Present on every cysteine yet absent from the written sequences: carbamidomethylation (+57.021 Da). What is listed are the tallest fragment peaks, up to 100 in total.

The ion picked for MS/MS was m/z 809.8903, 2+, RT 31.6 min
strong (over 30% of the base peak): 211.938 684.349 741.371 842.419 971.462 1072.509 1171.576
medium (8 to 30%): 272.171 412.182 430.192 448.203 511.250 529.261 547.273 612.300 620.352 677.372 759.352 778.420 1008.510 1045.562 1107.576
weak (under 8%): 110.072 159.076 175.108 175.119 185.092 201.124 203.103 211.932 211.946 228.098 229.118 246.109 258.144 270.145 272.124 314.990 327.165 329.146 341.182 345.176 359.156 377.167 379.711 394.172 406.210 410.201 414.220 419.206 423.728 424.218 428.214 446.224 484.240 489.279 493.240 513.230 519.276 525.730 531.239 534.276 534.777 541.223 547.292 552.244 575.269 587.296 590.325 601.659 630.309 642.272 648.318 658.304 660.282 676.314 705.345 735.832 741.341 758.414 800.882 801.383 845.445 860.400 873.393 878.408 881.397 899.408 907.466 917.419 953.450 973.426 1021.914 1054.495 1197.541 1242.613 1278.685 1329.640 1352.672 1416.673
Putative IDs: {"TTSSAVTETGPPAM[Oxidation]PR": "99%"}
Elemental formula: C66H111N19O26S | Calculated mass: 1617.7668 Da | Organism: Homo sapiens
Annotation: {"159.076": "internal SA", "175.108": "a2", "175.119": "y1", "185.092": "b2-H2O", "201.124": "internal VT", "203.103": "b2", "228.098": "internal SSA-H2O", "246.109": "internal SSA", "258.144": "internal SAV", "272.124": "b3-H2O", "272.171": "y2", "345.176": "internal SSAV", "359.156": "b4-H2O", "377.167": "b4", "419.206": "y3", "430.192": "b5-H2O", "448.203": "b5", "519.276": "a6", "529.261": "b6-H2O", "547.273": "b6", "587.296": "y5", "620.352": "y6-CH4SO", "630.309": "b7-H2O", "648.318": "b7", "677.372": "y7-CH4SO", "684.349": "y6", "741.371": "y7", "778.420": "y8-CH4SO", "800.882": "precursor-H2O^2+", "801.383": "precursor-NH3^2+", "842.419": "y8", "860.400": "b9-H2O", "878.408": "b9", "907.466": "y9-CH4SO", "917.419": "b10-H2O", "953.450": "y9-H2O", "971.462": "y9", "1008.510": "y10-CH4SO", "1054.495": "y10-H2O", "1072.509": "y10", "1107.576": "y11-CH4SO", "1171.576": "y11", "1242.613": "y12", "1329.640": "y13", "1352.672": "y14-CH4SO", "1416.673": "y14"}

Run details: The sample was prepared from Homo sapiens. Experimental condition: strain: U2OS; material: cells; extract: SUMO-modified peptides enriched; method: Q Exactive HF, unfractionated; fraction: unfractionated. Enzyme: trypsin. Which fragmentation method? HCD.